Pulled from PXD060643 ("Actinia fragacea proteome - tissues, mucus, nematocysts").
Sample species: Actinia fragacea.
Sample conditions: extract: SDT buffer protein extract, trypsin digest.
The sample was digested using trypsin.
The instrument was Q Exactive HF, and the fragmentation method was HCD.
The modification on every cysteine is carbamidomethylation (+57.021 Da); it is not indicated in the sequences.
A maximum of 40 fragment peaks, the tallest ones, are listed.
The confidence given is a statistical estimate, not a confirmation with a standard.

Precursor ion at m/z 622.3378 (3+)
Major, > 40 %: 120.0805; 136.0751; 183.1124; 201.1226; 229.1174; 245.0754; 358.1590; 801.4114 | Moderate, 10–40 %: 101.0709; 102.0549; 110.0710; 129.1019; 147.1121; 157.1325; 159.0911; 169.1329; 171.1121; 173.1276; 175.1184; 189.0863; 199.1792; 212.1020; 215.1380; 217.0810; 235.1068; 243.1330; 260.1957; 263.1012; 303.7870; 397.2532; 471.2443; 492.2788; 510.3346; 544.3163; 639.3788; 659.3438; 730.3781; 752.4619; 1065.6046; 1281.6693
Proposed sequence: LDELLSEANQLELHLK (0.99)
Mods: none | Calculated monoisotopic mass: 1863.9942 Da | Precursor error: -1.4 ppm | Matched intensity: 45% | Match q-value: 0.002 | Observed mass: 1863.992 Da
Annotated peaks:
imm Q	101.0709
imm E	102.0549
imm H	110.0710
y1-H2O+	129.1019
y1+	147.1121
a2+	201.1226
b2+	229.1174
y2+	260.1957
b3+	358.1590
y3+	397.2532
b4+	471.2443
y4+	510.3346
y5+	639.3788
y6+	752.4619
y9+	1065.6046
y11+	1281.6693
Likely co-fragmented peptide: TDVMPNFYVAADGLQAR, charge 3, m/z 623.30; its peaks: y1+ 175.1184, b2+ 217.0810, y5+ 544.3163, y6+ 659.3438, y7+ 730.3781, y8+ 801.4114